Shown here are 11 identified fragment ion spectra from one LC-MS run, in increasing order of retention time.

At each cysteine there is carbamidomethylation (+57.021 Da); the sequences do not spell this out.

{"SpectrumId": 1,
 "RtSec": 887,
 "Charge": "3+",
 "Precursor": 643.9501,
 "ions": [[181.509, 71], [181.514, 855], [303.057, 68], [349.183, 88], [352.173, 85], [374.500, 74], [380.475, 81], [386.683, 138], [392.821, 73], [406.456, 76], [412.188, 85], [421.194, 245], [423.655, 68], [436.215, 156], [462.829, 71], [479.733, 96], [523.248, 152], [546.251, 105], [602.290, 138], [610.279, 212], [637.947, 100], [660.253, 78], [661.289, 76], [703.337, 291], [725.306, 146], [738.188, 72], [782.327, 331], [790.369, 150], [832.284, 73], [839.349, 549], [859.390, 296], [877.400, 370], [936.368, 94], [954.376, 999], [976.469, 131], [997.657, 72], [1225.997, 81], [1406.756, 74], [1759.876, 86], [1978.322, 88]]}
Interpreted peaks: 954.376 -> y10; 839.349 -> y9; 877.400 -> b9; 782.327 -> y8; 859.390 -> b9-18; 703.337 -> b7; 610.279 -> y6; 436.215 -> y4; 523.248 -> y5; 790.369 -> b8; 725.306 -> y7; 386.683 -> b8-18(2+); 602.290 -> b6; 976.469 -> b10; 546.251 -> b11(2+); 637.947 -> parent-18(3+); 479.733 -> b10-18(2+); 936.368 -> y10-18; 349.183 -> y3; 352.173 -> b7(2+)
Matches:
1) SREASATSSVDGGDSSSSSR	secure
Calculated monoisotopic mass: 1928.8308 Da
Bond coverage: 12 of 19
Stretches of unproven order: S1-A6, S18-R20

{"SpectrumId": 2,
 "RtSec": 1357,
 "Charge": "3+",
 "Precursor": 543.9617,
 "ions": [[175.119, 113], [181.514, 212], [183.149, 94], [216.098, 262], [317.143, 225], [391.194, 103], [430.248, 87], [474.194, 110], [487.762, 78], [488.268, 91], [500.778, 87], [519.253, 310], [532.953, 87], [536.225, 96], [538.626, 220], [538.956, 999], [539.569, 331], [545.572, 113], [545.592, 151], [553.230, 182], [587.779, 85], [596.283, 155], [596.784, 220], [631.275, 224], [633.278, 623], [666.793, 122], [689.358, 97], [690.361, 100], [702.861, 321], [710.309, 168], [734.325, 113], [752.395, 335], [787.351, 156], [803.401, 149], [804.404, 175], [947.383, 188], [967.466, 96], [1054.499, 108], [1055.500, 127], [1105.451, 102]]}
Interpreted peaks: 519.253 -> y4; 803.401 -> y7; 175.119 -> y1; 391.194 -> y3; 689.358 -> y6
Matches:
1) KVLVHSYNGIQSER	probable
Calculated monoisotopic mass: 1628.8635 Da
Bond coverage: 5 of 13
Stretches of unproven order: K1-Y7, G9-I10, S12-E13

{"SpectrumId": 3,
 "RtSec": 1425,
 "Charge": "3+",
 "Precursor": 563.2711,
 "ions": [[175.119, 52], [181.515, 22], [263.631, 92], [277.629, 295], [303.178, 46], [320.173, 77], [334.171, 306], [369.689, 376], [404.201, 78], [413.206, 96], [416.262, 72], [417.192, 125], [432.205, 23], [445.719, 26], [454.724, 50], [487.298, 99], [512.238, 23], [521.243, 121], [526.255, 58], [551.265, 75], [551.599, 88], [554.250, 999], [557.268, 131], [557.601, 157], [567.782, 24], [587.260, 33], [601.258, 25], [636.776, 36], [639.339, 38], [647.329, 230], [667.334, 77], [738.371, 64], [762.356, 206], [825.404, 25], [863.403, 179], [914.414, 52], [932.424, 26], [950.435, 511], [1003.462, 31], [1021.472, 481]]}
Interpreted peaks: 554.250 -> b4; 950.435 -> y8; 1021.472 -> y9; 369.689 -> b6(2+); 334.171 -> b5(2+); 277.629 -> b4(2+); 647.329 -> y5; 762.356 -> y6; 863.403 -> y7; 557.601 -> parent-17(3+); 557.268 -> parent-18(3+); 417.192 -> b3; 521.243 -> b9(2+); 487.298 -> y4; 413.206 -> b7(2+); 404.201 -> b7-18(2+); 667.334 -> b5; 416.262 -> y3; 738.371 -> b6; 526.255 -> a4; 175.119 -> y1; 454.724 -> b8-18(2+); 303.178 -> y2; 639.339 -> a5; 636.776 -> b11(2+); 1003.462 -> y9-18; 932.424 -> y8-18; 825.404 -> b7; 601.258 -> b10(2+); 567.782 -> y10(2+); 512.238 -> b9-18(2+); 432.205 -> y7(2+)
Matches:
1) RMEHIASTDCALQR	secure
Calculated monoisotopic mass: 1686.7930 Da
Bond coverage: 11 of 13
Stretches of unproven order: R1-E3

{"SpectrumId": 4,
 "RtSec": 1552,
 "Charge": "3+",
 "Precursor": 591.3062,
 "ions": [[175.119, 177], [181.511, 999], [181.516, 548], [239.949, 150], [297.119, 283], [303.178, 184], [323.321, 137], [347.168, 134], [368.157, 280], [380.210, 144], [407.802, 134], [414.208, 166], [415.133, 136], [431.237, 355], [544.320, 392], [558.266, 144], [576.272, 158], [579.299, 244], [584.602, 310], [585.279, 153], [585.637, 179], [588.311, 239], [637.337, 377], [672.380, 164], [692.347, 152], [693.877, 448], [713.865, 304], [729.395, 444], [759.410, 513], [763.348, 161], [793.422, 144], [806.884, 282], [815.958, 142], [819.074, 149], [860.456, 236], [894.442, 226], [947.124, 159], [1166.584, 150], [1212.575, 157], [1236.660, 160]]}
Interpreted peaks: 759.410 -> y6; 693.877 -> y11(2+); 729.395 -> y12(2+); 544.320 -> y4; 637.337 -> y10(2+); 431.237 -> y3; 297.119 -> b3-18; 368.157 -> b4-18; 860.456 -> y7; 894.442 -> b8-18; 303.178 -> y2; 585.637 -> parent-17(3+); 175.119 -> y1; 414.208 -> y3-17; 672.380 -> y5; 380.210 -> y6(2+); 793.422 -> y13(2+)
Matches:
1) EGQALRQETSQIQQR	secure
Calculated monoisotopic mass: 1770.8973 Da
Bond coverage: 11 of 14
Stretches of unproven order: E1-G2, R6-E8

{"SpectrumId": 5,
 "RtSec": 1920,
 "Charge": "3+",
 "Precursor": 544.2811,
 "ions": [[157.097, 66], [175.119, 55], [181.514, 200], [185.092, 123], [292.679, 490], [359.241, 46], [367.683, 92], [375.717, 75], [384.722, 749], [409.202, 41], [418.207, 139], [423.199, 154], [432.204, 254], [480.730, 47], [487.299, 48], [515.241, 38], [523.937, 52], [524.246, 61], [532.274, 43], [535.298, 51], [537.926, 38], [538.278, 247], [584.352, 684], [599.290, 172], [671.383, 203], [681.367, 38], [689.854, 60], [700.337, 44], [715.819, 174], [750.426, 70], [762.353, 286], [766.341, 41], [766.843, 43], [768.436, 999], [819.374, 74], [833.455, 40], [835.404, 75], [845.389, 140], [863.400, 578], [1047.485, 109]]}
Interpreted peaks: 768.436 -> y7; 384.722 -> y7(2+); 584.352 -> y5; 863.400 -> b9; 292.679 -> y5(2+); 762.353 -> b8; 432.204 -> b9(2+); 538.278 -> parent-18(3+); 671.383 -> y6; 599.290 -> b7; 423.199 -> b9-18(2+); 845.389 -> b9-18; 185.092 -> internal-PS; 1047.485 -> b11; 375.717 -> y7-18(2+); 835.404 -> a9; 750.426 -> y7-18; 157.097 -> internal-PS-28; 524.246 -> b11(2+); 175.119 -> y1; 487.299 -> y4; 480.730 -> b10(2+); 359.241 -> y3; 515.241 -> b11-18(2+)
Matches:
1) GGGGRVDYTPSPQAIR	secure
Calculated monoisotopic mass: 1629.8223 Da
Bond coverage: 8 of 15
Stretches of unproven order: G1-D7, A14-I15

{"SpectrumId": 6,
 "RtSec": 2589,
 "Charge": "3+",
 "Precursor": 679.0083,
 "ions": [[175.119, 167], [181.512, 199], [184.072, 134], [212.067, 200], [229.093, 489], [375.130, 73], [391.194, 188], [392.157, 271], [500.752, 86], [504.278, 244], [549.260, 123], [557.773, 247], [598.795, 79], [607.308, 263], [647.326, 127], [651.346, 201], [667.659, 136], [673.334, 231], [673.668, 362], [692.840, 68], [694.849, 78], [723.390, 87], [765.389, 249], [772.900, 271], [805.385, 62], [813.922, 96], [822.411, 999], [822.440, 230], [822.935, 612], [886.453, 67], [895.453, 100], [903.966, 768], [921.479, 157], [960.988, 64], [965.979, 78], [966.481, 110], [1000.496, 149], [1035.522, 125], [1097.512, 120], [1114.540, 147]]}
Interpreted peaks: 822.411 -> y7; 903.966 -> y16(2+); 229.093 -> b2; 673.668 -> parent-17(3+)+i; 772.900 -> y14(2+); 392.157 -> b3; 607.308 -> b11(2+); 765.389 -> y6; 557.773 -> b10(2+); 504.278 -> y4; 673.334 -> parent-17(3+); 822.440 -> y15(2+); 651.346 -> y5; 212.067 -> b2-17; 391.194 -> y3; 175.119 -> y1; 921.479 -> y8; 1000.496 -> b9; 1114.540 -> b10; 647.326 -> b5; 1035.522 -> y9; 549.260 -> b10-17(2+); 1097.512 -> b10-17; 895.453 -> y16-17(2+); 500.752 -> b9(2+); 598.795 -> b11-17(2+); 694.849 -> y13(2+); 375.130 -> b3-17; 692.840 -> b13(2+); 960.988 -> y17(2+); 805.385 -> y7-17
Matches:
1) NNYVRPAGQNVGNFITDR	secure
Calculated monoisotopic mass: 2034.0031 Da
Bond coverage: 13 of 17
Stretches of unproven order: P6-Q9, T16-D17

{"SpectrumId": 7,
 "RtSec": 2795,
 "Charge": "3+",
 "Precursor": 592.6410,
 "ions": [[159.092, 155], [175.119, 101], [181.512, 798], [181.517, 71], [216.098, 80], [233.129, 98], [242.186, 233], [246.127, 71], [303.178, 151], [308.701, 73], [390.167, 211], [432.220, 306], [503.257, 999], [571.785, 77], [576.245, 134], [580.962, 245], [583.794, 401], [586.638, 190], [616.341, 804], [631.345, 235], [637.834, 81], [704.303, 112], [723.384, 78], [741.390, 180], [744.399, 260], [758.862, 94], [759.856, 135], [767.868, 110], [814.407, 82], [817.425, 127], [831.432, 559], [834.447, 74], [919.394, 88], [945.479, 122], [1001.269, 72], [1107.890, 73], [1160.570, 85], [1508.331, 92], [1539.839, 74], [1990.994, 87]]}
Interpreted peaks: 503.257 -> y4; 616.341 -> y5; 831.432 -> y7; 432.220 -> y3; 744.399 -> y6; 631.345 -> b5; 242.186 -> b2; 390.167 -> internal-PYE; 586.638 -> parent-18(3+); 159.092 -> imm(W); 303.178 -> y2; 576.245 -> internal-PYEW; 817.425 -> b6; 945.479 -> b7; 704.303 -> internal-PYEWQ; 767.868 -> y12(2+); 175.119 -> y1; 758.862 -> y12-18(2+); 1160.570 -> b9; 814.407 -> y7-17; 216.098 -> internal-QS; 571.785 -> b9-18(2+)
Matches:
1) KLPYEWQSQLAEQR	secure
Calculated monoisotopic mass: 1774.9002 Da
Bond coverage: 10 of 13
Stretches of unproven order: K1-L2, P3-E5

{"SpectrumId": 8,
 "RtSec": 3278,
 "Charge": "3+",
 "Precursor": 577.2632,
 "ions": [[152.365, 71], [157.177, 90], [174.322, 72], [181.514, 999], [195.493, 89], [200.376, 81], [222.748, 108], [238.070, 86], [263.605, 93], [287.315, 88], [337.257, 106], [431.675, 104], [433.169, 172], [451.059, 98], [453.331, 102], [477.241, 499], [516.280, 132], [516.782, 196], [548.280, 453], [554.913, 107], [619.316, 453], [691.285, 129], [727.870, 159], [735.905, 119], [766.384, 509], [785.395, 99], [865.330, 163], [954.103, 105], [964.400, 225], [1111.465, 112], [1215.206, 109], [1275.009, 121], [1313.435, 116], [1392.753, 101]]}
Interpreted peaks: 766.384 -> y8; 477.241 -> y5; 548.280 -> y6; 619.316 -> y7; 964.400 -> b8; 865.330 -> b7; 691.285 -> internal-PCGNYV; 1111.465 -> b9
Matches:
1) WSPCGNYVFAAGTGSR	probable
Calculated monoisotopic mass: 1728.7678 Da
Bond coverage: 5 of 15
Stretches of unproven order: W1-Y7, G12-R16

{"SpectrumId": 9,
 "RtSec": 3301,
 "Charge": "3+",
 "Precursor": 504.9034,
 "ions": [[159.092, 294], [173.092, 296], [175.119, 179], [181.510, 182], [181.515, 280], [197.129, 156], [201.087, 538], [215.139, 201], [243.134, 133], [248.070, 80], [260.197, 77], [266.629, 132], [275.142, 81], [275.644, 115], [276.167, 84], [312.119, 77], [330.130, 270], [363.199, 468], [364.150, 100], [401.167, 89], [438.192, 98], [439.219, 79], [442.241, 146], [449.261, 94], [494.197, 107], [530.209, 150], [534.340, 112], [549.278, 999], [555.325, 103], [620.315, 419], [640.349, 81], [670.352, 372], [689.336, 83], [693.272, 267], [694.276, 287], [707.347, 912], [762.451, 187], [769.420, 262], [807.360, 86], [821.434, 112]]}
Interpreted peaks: 549.278 -> y4; 707.347 -> y6; 201.087 -> b2; 363.199 -> y3; 620.315 -> y5; 173.092 -> a2; 159.092 -> imm(W); 330.130 -> b3; 693.272 -> b6; 175.119 -> y1; 530.209 -> b5; 266.629 -> y4-17(2+); 364.150 -> internal-AEY; 401.167 -> b4; 276.167 -> y2; 689.336 -> y6-18; 275.142 -> y4(2+); 312.119 -> b3-18
Matches:
1) AEEAEYLSAWSTR	secure
Calculated monoisotopic mass: 1511.6892 Da
Bond coverage: 11 of 12
Stretches of unproven order: A1-E2

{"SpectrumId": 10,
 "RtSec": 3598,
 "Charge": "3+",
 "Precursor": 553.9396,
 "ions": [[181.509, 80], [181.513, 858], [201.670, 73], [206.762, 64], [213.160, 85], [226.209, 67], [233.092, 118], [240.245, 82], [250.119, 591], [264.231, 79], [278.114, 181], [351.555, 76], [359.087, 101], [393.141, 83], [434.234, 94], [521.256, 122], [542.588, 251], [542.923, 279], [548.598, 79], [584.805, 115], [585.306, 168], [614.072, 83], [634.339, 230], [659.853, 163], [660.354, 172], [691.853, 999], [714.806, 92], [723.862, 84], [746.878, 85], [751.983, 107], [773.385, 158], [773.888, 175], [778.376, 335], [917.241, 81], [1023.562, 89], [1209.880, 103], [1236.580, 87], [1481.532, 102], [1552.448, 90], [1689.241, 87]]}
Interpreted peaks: 691.853 -> y11(2+); 250.119 -> a2; 634.339 -> y10(2+); 278.114 -> b2; 773.888 -> y12(2+)+i; 660.354 -> y11-64(2+)+i; 659.853 -> y11-64(2+); 773.385 -> y12(2+); 584.805 -> y9(2+); 393.141 -> b3
Matches:
1) NYDVYRM(ox)LEEAIK	probable
Calculated monoisotopic mass: 1658.7974 Da
Bond coverage: 4 of 12
Stretches of unproven order: Y5-K13

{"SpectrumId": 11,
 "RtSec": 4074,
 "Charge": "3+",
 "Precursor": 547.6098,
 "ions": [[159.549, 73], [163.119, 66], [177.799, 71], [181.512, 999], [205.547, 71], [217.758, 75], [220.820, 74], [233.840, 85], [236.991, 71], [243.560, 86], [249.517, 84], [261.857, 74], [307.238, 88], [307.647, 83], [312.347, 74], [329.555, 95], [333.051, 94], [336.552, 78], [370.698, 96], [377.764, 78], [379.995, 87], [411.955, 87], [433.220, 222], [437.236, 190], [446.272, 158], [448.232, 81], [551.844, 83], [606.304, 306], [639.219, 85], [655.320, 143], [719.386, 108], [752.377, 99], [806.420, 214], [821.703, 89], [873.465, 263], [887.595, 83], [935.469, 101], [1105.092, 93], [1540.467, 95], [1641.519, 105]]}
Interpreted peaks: 606.304 -> y5; 806.420 -> y7; 446.272 -> y4; 719.386 -> y6; 935.469 -> y8
Matches:
1) IMANYLESLCGITR	probable
Calculated monoisotopic mass: 1639.8062 Da
Bond coverage: 5 of 13
Stretches of unproven order: I1-L6, G11-R14

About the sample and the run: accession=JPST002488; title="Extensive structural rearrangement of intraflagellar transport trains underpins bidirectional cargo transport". organism=Chlamydomonas reinhardtii. The study determines the structure of retrograde intraflagellar transport trains in Chlamydomonas cilia using cryo-electron tomography and in situ cross-linking mass spectrometry. Cilia from a temperature-sensitive dynein-2 mutant, shifted to the restrictive temperature to enrich retrograde trains, were cross-linked with DSSO during deciliation. Size-exclusion fractions of the digest were analysed by LC-MS in two independent preparations. Conditions of this sample: strain: CC-4422 (dhc1b-3, mt+); genotype: dhc1b-3 temperature-sensitive dynein-2 heavy chain mutant; material: cilia; treatment: 34 °C for 10 hours, in situ DSSO cross-linking; medium: Tris-acetate-phosphate (TAP); extract: DSSO cross-linked peptides, size exclusion chromatography fraction; fraction: SEC B12. Enzymatic digestion was performed using trypsin. MS instrument: Orbitrap Eclipse.